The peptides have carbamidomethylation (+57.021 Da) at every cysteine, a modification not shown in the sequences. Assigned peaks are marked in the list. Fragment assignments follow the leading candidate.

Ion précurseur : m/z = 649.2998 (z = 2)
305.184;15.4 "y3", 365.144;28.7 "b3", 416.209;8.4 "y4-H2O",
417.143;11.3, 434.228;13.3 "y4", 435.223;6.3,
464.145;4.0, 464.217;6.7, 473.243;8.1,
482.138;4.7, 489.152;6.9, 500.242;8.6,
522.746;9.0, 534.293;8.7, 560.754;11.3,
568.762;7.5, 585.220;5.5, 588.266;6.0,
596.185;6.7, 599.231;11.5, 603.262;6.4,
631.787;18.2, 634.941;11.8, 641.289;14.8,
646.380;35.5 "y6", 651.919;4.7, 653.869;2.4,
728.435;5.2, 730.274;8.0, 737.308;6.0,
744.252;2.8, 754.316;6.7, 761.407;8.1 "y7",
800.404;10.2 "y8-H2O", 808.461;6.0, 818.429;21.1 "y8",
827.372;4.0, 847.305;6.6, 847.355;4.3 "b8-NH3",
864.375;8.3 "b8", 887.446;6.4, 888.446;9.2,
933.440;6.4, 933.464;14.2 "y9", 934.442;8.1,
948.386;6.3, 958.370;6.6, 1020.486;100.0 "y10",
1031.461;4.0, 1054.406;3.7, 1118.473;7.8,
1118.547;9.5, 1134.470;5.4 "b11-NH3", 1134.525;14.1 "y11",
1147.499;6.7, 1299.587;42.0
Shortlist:
1. YNSN[+0.9840]GDLVETGK - high
Elemental formula: C54H84N14O23; Calculated mass: 1296.5834 Da; Precursor error: +1.3 ppm; Intensity explained: 46%; Cleavages seen: 8 of 11; Neutral mass: 1296.585 Da; Stretches of unproven order: L7-V8, T10-K12

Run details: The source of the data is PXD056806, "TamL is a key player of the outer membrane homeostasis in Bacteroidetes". Organism of origin: Flavobacterium johnsoniae. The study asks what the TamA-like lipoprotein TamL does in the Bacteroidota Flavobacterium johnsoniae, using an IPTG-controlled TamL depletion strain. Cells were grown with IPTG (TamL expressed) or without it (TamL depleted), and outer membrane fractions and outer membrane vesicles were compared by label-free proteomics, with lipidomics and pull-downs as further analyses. Sample conditions: medium: CYE medium. The digest was prepared with trypsin. Instrument used: timsTOF Pro.